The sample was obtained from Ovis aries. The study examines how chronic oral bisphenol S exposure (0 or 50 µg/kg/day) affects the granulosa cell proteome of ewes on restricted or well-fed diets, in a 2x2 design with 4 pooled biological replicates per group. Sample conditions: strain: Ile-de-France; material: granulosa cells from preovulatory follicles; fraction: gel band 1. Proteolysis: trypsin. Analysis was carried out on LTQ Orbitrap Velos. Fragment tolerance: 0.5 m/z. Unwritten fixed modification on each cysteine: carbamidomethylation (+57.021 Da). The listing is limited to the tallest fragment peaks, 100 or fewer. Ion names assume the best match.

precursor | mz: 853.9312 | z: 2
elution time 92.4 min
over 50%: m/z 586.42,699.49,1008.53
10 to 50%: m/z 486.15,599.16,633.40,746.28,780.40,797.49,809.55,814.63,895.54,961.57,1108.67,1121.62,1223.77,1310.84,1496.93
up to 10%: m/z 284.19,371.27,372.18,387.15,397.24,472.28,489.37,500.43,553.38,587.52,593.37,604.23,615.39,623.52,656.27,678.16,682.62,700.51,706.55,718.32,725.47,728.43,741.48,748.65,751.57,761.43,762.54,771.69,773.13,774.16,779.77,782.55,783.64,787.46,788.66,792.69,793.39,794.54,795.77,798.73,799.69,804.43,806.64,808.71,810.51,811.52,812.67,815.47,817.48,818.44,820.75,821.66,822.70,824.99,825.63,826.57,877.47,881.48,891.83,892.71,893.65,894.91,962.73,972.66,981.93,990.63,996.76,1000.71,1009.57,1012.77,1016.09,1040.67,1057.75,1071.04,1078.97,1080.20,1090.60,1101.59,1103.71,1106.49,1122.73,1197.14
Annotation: 489.37 = y(4) | 586.42 = y(5) | 699.49 = y(6) | 814.63 = y(7) | 961.57 = y(8) | 1108.67 = y(9) | 1223.77 = y(10) | 1310.84 = y(11) | 1496.93 = y(12) | 797.49 = y(13)++ | 397.24 = b(3) | 746.28 = b(6) | 1008.53 = b(8) | 1121.62 = b(9) | 1090.60 = y(9)-H2O | 788.66 = y(13)-H2O++ | 728.43 = b(6)-H2O | 587.52 = y(5) iso1 | 700.51 = y(6) iso1 | 815.47 = y(7) iso1 | 962.73 = y(8) iso1 | 1009.57 = b(8) iso1 | 1122.73 = b(9) iso1
Suggested sequence: IPWSDFFDLPSLNR
Chance of being right: 0.99
Precursor mass error: +0.8 ppm
Share of listed intensity explained: 54%
Bond coverage: 10 of 13
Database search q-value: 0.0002
Order taken from the database: S11-R14